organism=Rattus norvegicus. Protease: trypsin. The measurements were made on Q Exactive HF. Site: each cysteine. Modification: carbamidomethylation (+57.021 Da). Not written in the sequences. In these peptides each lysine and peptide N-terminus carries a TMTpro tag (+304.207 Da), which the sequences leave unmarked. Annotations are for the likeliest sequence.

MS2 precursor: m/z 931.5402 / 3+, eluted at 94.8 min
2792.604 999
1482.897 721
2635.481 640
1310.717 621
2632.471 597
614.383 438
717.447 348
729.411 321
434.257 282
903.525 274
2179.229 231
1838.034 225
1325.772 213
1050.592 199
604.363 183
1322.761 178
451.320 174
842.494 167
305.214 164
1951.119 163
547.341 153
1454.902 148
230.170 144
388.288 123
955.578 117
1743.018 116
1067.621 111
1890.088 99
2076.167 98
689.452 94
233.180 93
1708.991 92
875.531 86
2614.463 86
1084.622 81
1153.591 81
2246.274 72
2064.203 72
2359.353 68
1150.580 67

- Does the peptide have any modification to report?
  Modifications to report: none.

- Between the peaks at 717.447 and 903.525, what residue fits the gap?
  Observed 186.078, residue mass 186.079, matched to tryptophan (W).

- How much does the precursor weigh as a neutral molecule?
  With 1.00728 as the proton mass, (m/z − 1.00728) × 3 = 2791.599 Da.

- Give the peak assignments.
  305.214  whole tag
434.257  b1
451.320  y1
547.341  b2
604.363  b3
614.383  y2
689.452  a4
717.447  b4
729.411  y3
842.494  y4
875.531  a5
903.525  b5
955.578  y5
1050.592  b6
1084.622  y6
1310.717  y8
1454.902  a7
1482.897  b7
1708.991  b9
1743.018  y9
1838.034  b10
1890.088  y10
1951.119  b11
2064.203  b12
2076.167  y11
2179.229  b13
2246.274  y13
2359.353  y14
2792.604  precursor

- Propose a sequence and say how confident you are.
  EIGLWFKPEELIDYK
P(correct): 0.99

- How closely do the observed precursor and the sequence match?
  With a calculated m/z of 931.5400, the error comes to +0.2 ppm.

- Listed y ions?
  y1, y2, y3, y4, y5, y6, y8, y9, y10, y11, y13 and y14.